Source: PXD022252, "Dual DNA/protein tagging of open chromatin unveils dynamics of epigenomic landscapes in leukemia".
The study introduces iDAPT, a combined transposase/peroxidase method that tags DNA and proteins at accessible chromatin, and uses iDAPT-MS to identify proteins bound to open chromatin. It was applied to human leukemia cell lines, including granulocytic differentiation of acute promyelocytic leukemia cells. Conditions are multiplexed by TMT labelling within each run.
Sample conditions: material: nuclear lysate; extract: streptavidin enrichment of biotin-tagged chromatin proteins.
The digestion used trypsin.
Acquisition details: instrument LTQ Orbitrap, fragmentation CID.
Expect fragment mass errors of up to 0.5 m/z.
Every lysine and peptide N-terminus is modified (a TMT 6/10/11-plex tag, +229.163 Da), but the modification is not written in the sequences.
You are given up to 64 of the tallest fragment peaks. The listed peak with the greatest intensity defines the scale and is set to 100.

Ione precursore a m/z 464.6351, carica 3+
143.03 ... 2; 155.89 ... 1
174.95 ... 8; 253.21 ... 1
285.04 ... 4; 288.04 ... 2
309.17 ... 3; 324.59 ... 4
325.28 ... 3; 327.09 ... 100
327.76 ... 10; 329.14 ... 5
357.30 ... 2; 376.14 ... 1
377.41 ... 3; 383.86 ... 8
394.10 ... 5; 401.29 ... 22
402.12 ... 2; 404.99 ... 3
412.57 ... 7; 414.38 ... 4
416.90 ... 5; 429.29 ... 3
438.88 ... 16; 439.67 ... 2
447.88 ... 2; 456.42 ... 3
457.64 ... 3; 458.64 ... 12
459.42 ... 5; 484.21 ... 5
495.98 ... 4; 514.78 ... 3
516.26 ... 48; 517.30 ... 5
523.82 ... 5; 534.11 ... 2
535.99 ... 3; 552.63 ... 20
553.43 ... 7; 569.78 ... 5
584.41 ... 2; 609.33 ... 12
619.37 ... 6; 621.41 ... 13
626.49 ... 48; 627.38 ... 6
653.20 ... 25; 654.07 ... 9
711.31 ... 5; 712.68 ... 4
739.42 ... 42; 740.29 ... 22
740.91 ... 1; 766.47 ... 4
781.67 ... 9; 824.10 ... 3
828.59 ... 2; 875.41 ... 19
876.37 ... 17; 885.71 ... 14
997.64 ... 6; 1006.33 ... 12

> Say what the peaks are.
y1 = 174.95 | y2 = 288.04 | y3 = 401.29 | y4 = 516.26 | y5 = 653.20 | y5(2+) = 327.09 | y6 = 766.47 | y6(2+) = 383.86 | b2 = 456.42 | b4 = 626.49 | b5 = 739.42 | b6(2+) = 438.88 | b8(2+) = 552.63 | b9(2+) = 609.33 | prec-H2O(3+) = 458.64 | y3 13C = 402.12 | y4 13C = 517.30 | b4 13C = 627.38 | y5 13C = 654.07 | b5 13C = 740.29

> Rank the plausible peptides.
LLLGIHDIIR
Certainty: 0.99
Runners-up: none close

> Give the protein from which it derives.
Phosphatidylinositol 5-phosphate 4-kinase type-2 gamma (PIP4K2C, Q8TBX8), residues 283 to 292.

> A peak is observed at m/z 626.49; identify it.
The ion at m/z 626.49 is b4, corresponding to the first 4 residues (LLLG), charge 1+.

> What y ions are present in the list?
y1, y2, y3, y4, y5 and y6.

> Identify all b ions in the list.
b2, b4, b5, b6, b8 and b9.